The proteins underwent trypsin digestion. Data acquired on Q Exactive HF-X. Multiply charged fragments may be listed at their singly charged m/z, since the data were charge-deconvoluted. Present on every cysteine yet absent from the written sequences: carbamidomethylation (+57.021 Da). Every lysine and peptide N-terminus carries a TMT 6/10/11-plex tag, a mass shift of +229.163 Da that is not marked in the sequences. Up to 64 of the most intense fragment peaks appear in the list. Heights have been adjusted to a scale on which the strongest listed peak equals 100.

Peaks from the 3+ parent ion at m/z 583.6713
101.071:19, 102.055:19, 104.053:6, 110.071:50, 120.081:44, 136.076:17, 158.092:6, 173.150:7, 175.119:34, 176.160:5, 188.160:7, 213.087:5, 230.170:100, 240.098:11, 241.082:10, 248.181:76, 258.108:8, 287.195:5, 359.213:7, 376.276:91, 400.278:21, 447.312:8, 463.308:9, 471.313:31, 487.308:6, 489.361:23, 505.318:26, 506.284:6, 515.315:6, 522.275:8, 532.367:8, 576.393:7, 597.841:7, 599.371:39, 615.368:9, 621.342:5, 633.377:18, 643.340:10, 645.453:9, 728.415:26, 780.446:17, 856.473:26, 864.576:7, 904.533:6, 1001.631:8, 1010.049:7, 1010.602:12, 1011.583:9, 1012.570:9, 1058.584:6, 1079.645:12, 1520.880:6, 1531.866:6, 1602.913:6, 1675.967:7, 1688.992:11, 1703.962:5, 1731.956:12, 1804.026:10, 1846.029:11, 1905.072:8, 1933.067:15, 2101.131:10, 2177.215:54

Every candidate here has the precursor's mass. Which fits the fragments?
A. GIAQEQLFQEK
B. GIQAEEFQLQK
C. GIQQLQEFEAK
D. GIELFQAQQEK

A.

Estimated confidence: 99%
Matched peaks:
  101.071 immonium Q
  102.055 immonium E
  120.081 immonium F
  230.170 whole tag
  287.195 b1
  376.276 y1
  400.278 b2
  471.313 b3
  487.308 y2-H2O
  505.318 y2
  599.371 b4
  615.368 y3-H2O
  633.377 y3
  728.415 b5
  780.446 y4
  856.473 b6